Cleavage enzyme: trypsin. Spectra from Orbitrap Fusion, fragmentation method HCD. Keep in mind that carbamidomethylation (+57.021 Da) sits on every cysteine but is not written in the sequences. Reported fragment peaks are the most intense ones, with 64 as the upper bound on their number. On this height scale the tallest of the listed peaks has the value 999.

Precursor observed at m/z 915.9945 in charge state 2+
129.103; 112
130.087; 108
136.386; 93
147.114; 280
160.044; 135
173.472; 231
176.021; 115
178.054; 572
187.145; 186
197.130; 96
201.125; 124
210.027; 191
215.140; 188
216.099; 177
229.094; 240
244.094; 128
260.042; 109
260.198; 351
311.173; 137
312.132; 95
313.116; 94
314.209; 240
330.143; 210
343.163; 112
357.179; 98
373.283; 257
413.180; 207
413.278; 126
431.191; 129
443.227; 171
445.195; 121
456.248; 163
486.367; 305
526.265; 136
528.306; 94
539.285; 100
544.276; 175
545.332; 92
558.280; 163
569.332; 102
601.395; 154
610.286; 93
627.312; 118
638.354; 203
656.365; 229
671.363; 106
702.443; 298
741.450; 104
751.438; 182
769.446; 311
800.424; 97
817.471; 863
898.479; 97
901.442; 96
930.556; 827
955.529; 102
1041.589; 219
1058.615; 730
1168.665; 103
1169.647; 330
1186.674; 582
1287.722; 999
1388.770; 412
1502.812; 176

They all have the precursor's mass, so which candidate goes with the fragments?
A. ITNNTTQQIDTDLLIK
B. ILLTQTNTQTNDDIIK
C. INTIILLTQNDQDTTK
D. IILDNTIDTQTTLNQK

A: ITNNTTQQIDTDLLIK. How many b and y ions does each candidate match? 17 for A, 3 for B, 2 for C and 3 for D.

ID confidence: high, 99%
Ions assigned: 129.103 -> y1-H2O; 130.087 -> y1-NH3; 147.114 -> y1; 187.145 -> a2; 197.130 -> b2-H2O; 215.140 -> b2; 216.099 -> internal-TN; 229.094 -> internal-NN; 260.198 -> y2; 311.173 -> b3-H2O; 312.132 -> internal-TNN-H2O; 330.143 -> internal-TNN; 357.179 -> internal-QID; 373.283 -> y3; 431.191 -> internal-TNNT; 443.227 -> b4; 445.195 -> internal-IDTD; 486.367 -> y4; 526.265 -> b5-H2O; 544.276 -> b5; 601.395 -> y5; 627.312 -> b6-H2O; 702.443 -> y6; 800.424 -> y14-NH3++; 817.471 -> y7; 901.442 -> b8; 930.556 -> y8; 1041.589 -> y9-NH3; 1058.615 -> y9; 1168.665 -> y10-H2O; 1169.647 -> y10-NH3; 1186.674 -> y10; 1287.722 -> y11; 1388.770 -> y12; 1502.812 -> y13